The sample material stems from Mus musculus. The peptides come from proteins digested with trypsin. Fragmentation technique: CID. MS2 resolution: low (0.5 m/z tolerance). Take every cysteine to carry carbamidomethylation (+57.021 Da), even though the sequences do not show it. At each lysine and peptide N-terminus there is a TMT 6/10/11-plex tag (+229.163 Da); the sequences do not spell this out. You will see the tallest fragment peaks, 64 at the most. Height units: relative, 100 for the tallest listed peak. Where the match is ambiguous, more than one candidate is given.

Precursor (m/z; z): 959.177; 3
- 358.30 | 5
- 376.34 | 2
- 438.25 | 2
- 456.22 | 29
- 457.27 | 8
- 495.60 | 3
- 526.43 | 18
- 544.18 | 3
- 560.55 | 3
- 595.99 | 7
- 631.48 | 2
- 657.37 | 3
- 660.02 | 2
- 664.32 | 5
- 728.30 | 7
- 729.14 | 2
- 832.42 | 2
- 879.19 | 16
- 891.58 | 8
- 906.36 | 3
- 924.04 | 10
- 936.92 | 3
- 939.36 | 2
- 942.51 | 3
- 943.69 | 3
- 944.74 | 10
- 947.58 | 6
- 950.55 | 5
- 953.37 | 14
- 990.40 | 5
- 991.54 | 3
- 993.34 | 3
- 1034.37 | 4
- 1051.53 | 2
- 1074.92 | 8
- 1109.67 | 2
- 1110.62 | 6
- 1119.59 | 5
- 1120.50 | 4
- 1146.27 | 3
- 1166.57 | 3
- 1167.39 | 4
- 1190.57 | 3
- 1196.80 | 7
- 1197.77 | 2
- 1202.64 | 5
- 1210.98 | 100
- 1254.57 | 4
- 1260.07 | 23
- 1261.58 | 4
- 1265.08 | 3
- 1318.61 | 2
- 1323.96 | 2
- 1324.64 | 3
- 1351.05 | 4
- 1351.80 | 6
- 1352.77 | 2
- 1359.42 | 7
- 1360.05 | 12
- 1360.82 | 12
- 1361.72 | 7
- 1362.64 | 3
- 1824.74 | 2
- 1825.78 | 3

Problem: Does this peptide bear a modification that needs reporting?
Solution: No, nothing to report.

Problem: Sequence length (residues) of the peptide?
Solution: 24 residues long.

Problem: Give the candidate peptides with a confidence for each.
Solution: {"QVSLAYVEAAGYLTEPVNREPPSR": "99%"}

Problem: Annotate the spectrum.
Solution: 456.22 (y4), 1051.53 (y9), 879.19 (y16^2+), 1166.57 (y21^2+), 1260.07 (y23^2+), 358.30 (b1), 544.18 (b3), 657.37 (b4), 728.30 (b5), 891.58 (b6), 990.40 (b7), 1119.59 (b8), 1190.57 (b9), 1261.58 (b10), 1318.61 (b11), 1824.74 (b15), 1146.27 (b19^2+), 1210.98 (b20^2+), 438.25 (y4-H2O), 526.43 (y9^2+ or b3-H2O), 953.37 (precursor-H2O^3+), 729.14 (b5 13C), 991.54 (b7 13C), 1120.50 (b8 13C), 1825.78 (b15 13C)

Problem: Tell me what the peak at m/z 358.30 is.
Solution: m/z 358.30: b1, the first residue (Q), charge 1+.

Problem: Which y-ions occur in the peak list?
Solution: y4, y9, y16, y21 and y23.

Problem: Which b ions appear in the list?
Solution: b1, b3, b4, b5, b6, b7, b8, b9, b10, b11, b15, b19 and b20.

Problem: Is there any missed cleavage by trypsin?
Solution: Missed after R19; count 1.